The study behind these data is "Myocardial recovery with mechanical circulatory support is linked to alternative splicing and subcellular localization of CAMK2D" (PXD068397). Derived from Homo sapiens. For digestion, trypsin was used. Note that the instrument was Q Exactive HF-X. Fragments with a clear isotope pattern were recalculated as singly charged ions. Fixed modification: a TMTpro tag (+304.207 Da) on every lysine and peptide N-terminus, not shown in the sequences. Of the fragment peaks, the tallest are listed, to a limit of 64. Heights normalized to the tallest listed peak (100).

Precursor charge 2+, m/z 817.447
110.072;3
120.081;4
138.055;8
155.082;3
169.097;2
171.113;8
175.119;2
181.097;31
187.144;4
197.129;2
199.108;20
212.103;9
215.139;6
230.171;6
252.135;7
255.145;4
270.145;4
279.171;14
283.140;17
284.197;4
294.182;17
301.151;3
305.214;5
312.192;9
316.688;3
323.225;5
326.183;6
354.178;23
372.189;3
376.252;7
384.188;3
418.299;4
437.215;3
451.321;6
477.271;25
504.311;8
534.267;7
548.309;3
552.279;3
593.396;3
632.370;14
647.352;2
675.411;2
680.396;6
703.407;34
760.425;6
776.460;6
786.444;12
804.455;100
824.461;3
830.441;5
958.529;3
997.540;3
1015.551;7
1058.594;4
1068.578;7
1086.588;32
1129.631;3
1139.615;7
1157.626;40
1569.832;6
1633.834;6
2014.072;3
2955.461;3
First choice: AQQATPGGAAPTIF (very strong, 99%)
Chemical formula: C67[13C]7H117N17[15N]2O22; Share of listed intensity explained: 83%; Backbone bonds with an ion: 10 of 13; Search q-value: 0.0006
Peak assignments:
110.072;3 ?
120.081;4 immonium F
138.055;8 ?
155.082;3 int(PG)
169.097;2 int(AP)
171.113;8 int(TP-CO)
175.119;2 ?
181.097;31 int(TP-H2O)
187.144;4 int(TI-CO)
197.129;2 int(TI-H2O)
199.108;20 int(TP)
212.103;9 int(PGG)
215.139;6 int(TI)
230.171;6 ?
252.135;7 int(ATP-H2O)
255.145;4 ?
270.145;4 int(ATP)
279.171;14 y2
283.140;17 int(PGGA)
284.197;4 ?
294.182;17 int(PTI-H2O)
301.151;3 int(QAT)
305.214;5 cleaved tag
312.192;9 int(PTI)
316.688;3 ?
323.225;5 ?
326.183;6 ?
354.178;23 int(PGGAA)
372.189;3 ?
376.252;7 b1
384.188;3 ?
418.299;4 ?
437.215;3 ?
451.321;6 ?
477.271;25 y4
504.311;8 b2
534.267;7 ?
548.309;3 y5
552.279;3 ?
593.396;3 ?
632.370;14 b3
647.352;2 ?
675.411;2 a4
680.396;6 ?
703.407;34 b4
760.425;6 ?
776.460;6 a5
786.444;12 b5-H2O
804.455;100 b5
824.461;3 ?
830.441;5 y9
958.529;3 b7
997.540;3 b8-H2O
1015.551;7 b8
1058.594;4 a9
1068.578;7 b9-H2O
1086.588;32 b9
1129.631;3 a10
1139.615;7 b10-H2O
1157.626;40 b10
1569.832;6 ?
1633.834;6 ?
2014.072;3 ?
2955.461;3 ?